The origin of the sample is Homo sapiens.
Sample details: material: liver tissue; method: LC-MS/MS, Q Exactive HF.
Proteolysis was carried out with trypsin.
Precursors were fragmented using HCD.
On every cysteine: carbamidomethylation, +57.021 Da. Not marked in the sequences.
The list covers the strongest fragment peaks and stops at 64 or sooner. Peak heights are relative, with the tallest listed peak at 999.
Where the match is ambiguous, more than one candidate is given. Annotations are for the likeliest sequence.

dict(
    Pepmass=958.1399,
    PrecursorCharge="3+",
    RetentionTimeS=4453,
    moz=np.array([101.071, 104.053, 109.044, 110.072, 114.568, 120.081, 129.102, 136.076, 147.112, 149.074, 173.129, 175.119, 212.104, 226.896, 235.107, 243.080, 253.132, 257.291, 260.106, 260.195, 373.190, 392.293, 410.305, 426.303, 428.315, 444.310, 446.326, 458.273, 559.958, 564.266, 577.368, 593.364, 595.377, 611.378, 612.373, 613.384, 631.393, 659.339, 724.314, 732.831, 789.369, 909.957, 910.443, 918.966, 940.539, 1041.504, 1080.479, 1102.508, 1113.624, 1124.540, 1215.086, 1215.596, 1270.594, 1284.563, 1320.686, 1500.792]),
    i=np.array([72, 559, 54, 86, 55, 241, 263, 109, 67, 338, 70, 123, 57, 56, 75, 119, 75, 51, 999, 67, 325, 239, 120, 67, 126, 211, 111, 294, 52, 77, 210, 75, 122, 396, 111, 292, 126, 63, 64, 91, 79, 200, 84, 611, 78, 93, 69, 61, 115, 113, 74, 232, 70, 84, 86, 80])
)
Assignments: 147.112 -> y1+ +K, 260.195 -> y2+ +I, 940.539 -> y8+, 1320.686 -> y11+ +DQH, 918.966 -> y15++, 260.106 -> b2+ +MQ, 373.190 -> b3+ +L, 129.102 -> y1-H2O+, 909.957 -> y15-H2O++, 910.443 -> y15-NH3++, 243.080 -> b2-NH3+, 235.107 -> int. SF, 101.071 -> imm(Q), 104.053 -> imm(M), 110.072 -> imm(H), 120.081 -> imm(F), 136.076 -> imm(Y)
Best candidate: MQLASFLEDPQYQDQHSLHTEIIK as its M+1 isotope (prob. 90%)
PTMs: none | Molecular formula: C127H195N33O41S | Intensity explained: 46% | Bonds covered: 7 of 23 | Source protein: RAB11-binding protein RELCH (RELCH, Q9P260) | Protein's organism: Homo sapiens | Residues whose order the peaks leave open: M1-Q2, A4-D9, P10-Q13, D14-H16, S17-I22